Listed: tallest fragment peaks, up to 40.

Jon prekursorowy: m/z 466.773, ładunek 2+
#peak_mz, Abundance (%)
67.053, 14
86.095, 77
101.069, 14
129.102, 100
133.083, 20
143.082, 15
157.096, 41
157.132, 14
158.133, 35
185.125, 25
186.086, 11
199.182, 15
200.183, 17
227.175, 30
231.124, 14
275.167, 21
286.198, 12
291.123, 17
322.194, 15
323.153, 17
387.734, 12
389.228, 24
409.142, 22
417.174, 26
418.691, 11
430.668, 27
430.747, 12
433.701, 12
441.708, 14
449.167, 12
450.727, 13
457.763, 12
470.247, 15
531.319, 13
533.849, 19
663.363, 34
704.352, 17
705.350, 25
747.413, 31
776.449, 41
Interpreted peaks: {"y2": 275.167, "y6": 663.363, "y7": 776.449, "b2": 157.096, "a2": 129.102, "precursor-H2O 2+": 457.763, "imm. L/I": 86.095}
Best match: GVLSTLSQK (very likely)
Mods: none
Formula: C40H73N11O14
Explained intensity: 36%
Backbone bonds with an ion: 3 of 8
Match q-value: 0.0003
Protein match: DUF2470 domain-containing protein (L484_014756, W9QLY3)
Protein positions: 54-62
Residues whose order the peaks leave open: G1-V2, S4-S7, Q8-K9

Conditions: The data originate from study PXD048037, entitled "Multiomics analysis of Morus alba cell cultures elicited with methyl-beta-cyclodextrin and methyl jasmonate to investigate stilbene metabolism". Material from Morus alba was analysed. Conditions of this sample: material: suspension culture cells; extract: total protein, phenol extraction, tryptic digest. The peptides result from digestion with trypsin. Mass spectrometer 6550 iFunnel Q-TOF LC/MS, fragmentation CID.